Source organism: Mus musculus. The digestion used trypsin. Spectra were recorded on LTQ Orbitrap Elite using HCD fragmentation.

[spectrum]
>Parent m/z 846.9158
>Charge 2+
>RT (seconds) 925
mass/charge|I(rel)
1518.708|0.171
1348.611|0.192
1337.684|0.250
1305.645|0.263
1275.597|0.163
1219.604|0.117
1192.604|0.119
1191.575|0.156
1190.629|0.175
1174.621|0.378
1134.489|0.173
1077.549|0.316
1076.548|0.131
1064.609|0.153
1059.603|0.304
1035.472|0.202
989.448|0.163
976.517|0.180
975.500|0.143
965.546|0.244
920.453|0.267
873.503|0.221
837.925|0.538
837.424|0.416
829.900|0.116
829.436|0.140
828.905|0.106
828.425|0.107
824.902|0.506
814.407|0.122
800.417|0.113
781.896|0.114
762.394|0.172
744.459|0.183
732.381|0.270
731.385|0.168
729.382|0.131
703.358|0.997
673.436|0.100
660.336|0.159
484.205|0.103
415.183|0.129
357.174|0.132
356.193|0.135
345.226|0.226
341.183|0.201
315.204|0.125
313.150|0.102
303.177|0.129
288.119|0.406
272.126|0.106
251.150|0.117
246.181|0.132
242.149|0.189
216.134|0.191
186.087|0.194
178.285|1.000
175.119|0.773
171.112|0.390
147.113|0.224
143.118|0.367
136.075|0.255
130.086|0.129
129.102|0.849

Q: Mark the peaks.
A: 175.119 y1, 345.226 y3, 920.453 y8, 1035.472 y9, 1191.575 y10, 703.358 y12++, 288.119 b3, 989.448 b9, 1348.611 b12, 1518.708 b14, 1275.597 y11-NH3

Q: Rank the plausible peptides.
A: {"TADLTRDSEVMEVAR": 0.99}
Further peaks fit a co-eluting peptide: AVANYDSVEAGEKLVK/2 at m/z 846.94, with 147.113 y1, 171.112 b2, 242.149 b3, 246.181 y2, 356.193 b4, 744.459 y7, 873.503 y8, 1059.603 y10